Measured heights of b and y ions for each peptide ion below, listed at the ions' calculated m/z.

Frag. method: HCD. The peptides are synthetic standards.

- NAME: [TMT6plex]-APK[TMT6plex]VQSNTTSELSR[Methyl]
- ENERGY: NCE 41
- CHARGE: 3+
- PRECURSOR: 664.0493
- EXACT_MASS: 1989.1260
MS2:
189.135; 959 y1
276.167; 90 y2
301.207; 999 b1
378.263; 240 b3++
389.251; 290 y3
427.797; 320 b4++
491.826; 250 b5++
535.342; 120 b6++
592.364; 270 b7++
605.325; 240 y5
642.887; 170 b8++
693.411; 130 b9++
706.373; 230 y6
736.927; 270 b10++
801.449; 320 b11++
807.421; 220 y7
845.470; 919 y13++
921.464; 160 y8
1008.496; 250 y9
1136.554; 230 y10
1235.623; 220 y11

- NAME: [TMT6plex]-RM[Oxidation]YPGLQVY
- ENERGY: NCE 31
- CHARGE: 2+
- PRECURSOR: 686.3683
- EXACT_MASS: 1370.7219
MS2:
182.081; 150 y1
281.150; 120 y2
386.271; 50 b1
409.208; 30 y3
425.726; 40 b5++
482.268; 70 b6++
533.307; 50 b2
546.297; 999 b7++
595.831; 390 b8++
676.366; 100 y6
696.370; 60 b3
839.430; 30 y7
850.444; 30 b5
963.528; 110 b6
1091.587; 130 b7
1190.655; 10 b8

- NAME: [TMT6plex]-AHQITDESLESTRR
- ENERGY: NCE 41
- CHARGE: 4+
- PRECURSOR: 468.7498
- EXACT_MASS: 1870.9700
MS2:
175.119; 410 y1
219.637; 220 b2++
260.154; 140 y4++
283.666; 390 b3++
301.207; 689 b1
324.675; 40 y5++
331.220; 10 y2
340.208; 20 b4++
381.217; 60 y6++
390.732; 10 b5++
424.733; 210 y7++
432.268; 10 y3
438.266; 999 b2
448.245; 40 b6++
489.254; 360 y8++
519.300; 70 y4
546.768; 130 y9++
566.325; 230 b3
597.291; 260 y10++
648.342; 50 y5
653.833; 60 y11++
679.409; 10 b4
761.426; 20 y6
848.458; 20 y7

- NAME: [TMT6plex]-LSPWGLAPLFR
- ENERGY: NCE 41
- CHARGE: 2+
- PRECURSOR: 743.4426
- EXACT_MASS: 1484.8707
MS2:
175.119; 769 y1
322.187; 140 y2
343.254; 999 b1
430.286; 849 b2
435.271; 30 y3
527.339; 30 b3
528.803; 10 y9++
532.324; 450 y4
603.361; 210 y5
713.418; 130 b4
716.445; 90 y6
770.440; 899 b5
773.467; 350 y7
883.524; 420 b6
954.561; 380 b7
959.546; 190 y8
1051.614; 10 b8
1056.599; 639 y9
1143.631; 470 y10
1164.698; 30 b9

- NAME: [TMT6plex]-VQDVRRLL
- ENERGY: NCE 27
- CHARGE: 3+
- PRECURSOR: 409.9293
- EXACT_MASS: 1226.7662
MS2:
328.732; 999 y5++
329.239; 320 b1
457.297; 10 b2
572.324; 290 b3

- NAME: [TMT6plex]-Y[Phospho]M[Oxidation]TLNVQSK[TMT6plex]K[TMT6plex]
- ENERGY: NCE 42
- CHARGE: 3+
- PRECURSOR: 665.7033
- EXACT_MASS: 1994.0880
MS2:
367.270; 200 y2++
376.276; 999 y1
410.786; 240 y3++
473.200; 749 b1
474.816; 270 y4++
524.350; 290 y5++
581.371; 250 y6++
620.235; 50 b2
637.913; 699 y7++
688.437; 120 y8++
721.283; 60 b3
733.534; 130 y2
820.566; 330 y3
948.410; 40 b5
948.624; 200 y4
1047.693; 40 y5
1161.736; 60 y6
1522.903; 40 y9

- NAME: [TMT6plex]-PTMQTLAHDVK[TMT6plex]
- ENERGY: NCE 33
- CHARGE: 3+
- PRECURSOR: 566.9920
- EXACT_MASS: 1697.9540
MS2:
364.219; 999 y4++
376.276; 420 y1
399.737; 240 y5++
428.271; 90 b2
456.279; 30 y6++
475.344; 669 y2
506.803; 40 y7++
555.302; 130 b8++
559.311; 160 b3
590.371; 949 y3
612.816; 400 b9++
636.353; 10 y9++
662.350; 70 b10++
687.370; 240 b4
727.430; 450 y4
788.417; 480 b5
798.467; 250 y5
901.501; 270 b6
911.551; 30 y6
972.539; 440 b7
1012.599; 20 y7

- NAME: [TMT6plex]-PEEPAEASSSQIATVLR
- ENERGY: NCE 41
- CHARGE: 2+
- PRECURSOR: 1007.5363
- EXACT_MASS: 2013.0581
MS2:
175.119; 719 y1
288.203; 170 y2
327.223; 30 b1
387.271; 100 y3
456.266; 999 b2
488.319; 90 y4
559.356; 120 y5
585.308; 729 b3
672.440; 80 y6
682.361; 70 b4
753.398; 230 b5
800.499; 40 y7
882.441; 320 b6
887.531; 60 y8
953.478; 180 b7
974.563; 60 y9
1040.510; 100 b8
1061.595; 60 y10
1127.542; 40 b9
1132.632; 180 y11
1214.574; 50 b10
1261.675; 30 y12
1332.712; 40 y13
1342.632; 40 b11
1429.765; 300 y14
1455.716; 20 b12
1558.807; 40 y15

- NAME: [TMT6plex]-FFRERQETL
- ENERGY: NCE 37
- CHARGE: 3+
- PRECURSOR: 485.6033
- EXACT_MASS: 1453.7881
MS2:
132.102; 999 y1
233.150; 615 y2
340.708; 538 b3++
377.239; 845 b1
405.229; 461 b4++
466.251; 154 y7++
483.280; 922 b5++
524.307; 384 b2
539.786; 384 y8++
547.309; 154 b6++
611.830; 77 b7++
646.352; 154 y5
775.394; 154 y6

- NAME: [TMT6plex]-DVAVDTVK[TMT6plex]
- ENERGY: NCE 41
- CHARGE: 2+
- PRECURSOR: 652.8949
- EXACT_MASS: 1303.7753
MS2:
345.197; 999 b1
376.276; 649 y1
444.266; 430 b2
475.344; 150 y2
515.303; 619 b3
576.392; 490 y3
614.371; 240 b4
691.419; 280 y4
729.398; 679 b5
790.487; 160 y5
830.446; 240 b6
861.524; 220 y6
929.514; 100 b7
960.593; 130 y7

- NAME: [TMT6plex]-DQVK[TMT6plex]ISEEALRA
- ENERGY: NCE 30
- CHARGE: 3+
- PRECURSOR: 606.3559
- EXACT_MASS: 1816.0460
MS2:
246.156; 91 y2
345.197; 999 b1
359.240; 121 y3
430.277; 590 y4
465.295; 923 b4++
473.256; 197 b2
521.837; 983 b5++
559.320; 393 y5
565.353; 363 b6++
572.324; 121 b3
623.372; 227 y9++
629.874; 741 b7++
672.906; 136 y10++
688.362; 61 y6
694.395; 878 b8++
729.914; 666 b9++
736.935; 484 y11++
775.394; 197 y7
786.456; 333 b10++

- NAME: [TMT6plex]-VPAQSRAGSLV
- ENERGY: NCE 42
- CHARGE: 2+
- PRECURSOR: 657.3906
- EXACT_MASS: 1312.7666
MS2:
118.086; 10 y1
231.170; 270 y2
329.239; 889 b1
426.291; 20 b2
434.764; 60 b6++
497.328; 130 b3
542.309; 40 b9++
598.851; 20 b10++
602.362; 30 y6
625.387; 140 b4
689.394; 50 y7
712.419; 50 b5
817.453; 50 y8
888.490; 120 y9
985.543; 999 y10

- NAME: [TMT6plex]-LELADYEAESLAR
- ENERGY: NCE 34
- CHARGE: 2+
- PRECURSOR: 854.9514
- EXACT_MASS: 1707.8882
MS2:
175.119; 569 y1
246.156; 80 y2
343.254; 589 b1
359.240; 60 y3
446.272; 529 y4
472.297; 799 b2
575.315; 50 y5
585.381; 400 b3
646.352; 370 y6
656.418; 250 b4
771.445; 999 b5
775.394; 80 y7
934.508; 180 b6
938.458; 789 y8
1053.485; 180 y9
1063.551; 300 b7
1124.522; 290 y10
1134.588; 120 b8
1237.606; 280 y11
1263.631; 160 b9
1350.663; 80 b10
1366.649; 280 y12
1463.747; 20 b11
1534.784; 70 b12

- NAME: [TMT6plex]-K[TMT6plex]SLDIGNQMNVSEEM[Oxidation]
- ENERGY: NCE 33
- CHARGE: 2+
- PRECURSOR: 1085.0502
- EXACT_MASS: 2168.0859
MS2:
166.053; 200 y1
295.096; 140 y2
424.138; 20 y3
511.170; 100 y4
587.428; 190 b1
593.863; 160 b7++
610.239; 40 y5
657.893; 599 b8++
674.460; 60 b2
723.413; 330 b9++
780.434; 999 b10++
787.544; 70 b3
829.969; 470 b11++
873.485; 220 b12++
902.571; 509 b4
938.006; 110 b13++
1002.527; 220 b14++
1015.655; 150 b5
1072.677; 70 b6
1186.720; 110 b7
1314.778; 140 b8
1445.819; 70 b9
1559.862; 90 b10